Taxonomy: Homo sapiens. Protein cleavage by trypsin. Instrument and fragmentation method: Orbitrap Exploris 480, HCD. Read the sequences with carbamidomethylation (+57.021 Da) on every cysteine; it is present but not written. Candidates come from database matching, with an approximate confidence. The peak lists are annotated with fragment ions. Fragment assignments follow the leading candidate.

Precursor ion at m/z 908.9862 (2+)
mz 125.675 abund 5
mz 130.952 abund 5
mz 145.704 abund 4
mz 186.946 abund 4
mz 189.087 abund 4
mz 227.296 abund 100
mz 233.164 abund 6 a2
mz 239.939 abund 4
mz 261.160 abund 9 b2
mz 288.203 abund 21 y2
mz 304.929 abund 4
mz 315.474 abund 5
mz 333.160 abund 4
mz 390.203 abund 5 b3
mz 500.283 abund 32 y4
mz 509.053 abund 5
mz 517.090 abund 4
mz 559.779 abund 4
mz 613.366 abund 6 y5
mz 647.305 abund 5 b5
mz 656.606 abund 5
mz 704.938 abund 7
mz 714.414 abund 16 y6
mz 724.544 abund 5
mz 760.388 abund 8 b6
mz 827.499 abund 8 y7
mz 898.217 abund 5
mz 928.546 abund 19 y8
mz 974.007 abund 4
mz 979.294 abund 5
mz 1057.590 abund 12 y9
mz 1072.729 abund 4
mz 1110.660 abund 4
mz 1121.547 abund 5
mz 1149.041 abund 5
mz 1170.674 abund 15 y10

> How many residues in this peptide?
Its length is 15 residues.

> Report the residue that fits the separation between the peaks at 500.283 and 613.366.
Peak-to-peak difference 113.083; matches leucine or isoleucine (L/I), residue mass 113.084.

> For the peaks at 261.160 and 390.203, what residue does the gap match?
Taking the difference yields 129.043, in agreement with glutamate (E), residue mass 129.043.

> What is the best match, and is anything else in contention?
FLEQELETITIPDLR [99%]